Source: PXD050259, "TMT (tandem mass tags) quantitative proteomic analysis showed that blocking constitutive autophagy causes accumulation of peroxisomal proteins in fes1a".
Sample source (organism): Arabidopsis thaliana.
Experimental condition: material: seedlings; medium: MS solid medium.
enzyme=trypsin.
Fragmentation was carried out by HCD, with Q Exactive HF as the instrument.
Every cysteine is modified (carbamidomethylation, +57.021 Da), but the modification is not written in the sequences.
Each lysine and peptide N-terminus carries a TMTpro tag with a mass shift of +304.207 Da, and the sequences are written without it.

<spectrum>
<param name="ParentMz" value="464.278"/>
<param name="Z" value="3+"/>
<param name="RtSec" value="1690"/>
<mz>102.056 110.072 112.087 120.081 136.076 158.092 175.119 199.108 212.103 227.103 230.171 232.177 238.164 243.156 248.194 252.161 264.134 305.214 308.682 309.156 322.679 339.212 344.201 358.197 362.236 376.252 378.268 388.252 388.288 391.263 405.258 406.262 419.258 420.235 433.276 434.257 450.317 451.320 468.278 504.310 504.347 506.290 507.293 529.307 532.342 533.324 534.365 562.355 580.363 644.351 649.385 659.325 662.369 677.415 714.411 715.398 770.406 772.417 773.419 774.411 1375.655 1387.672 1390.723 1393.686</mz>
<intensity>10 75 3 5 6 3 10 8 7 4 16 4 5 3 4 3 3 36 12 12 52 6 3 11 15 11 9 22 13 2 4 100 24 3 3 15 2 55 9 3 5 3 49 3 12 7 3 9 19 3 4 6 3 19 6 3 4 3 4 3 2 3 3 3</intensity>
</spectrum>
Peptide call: TPPNPEK (prob. 0.98)
Modifications: only the fixed ones
Chemical formula: C50[13C]14H105N11[15N]4O18
Calculated mass: 1389.8113 Da
Intensity explained: 37%
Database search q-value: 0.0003
Measured neutral mass: 1389.812 Da
Residues whose order the peaks leave open: P2-N4
Peak assignments:
451.320,y1
580.363,y2
677.415,y3
339.212,y3 2+
406.262,b1
714.411,b4
562.355,y2-H2O
378.268,a1
309.156,internal PPN
102.056,imm(E)
305.214,cleaved tag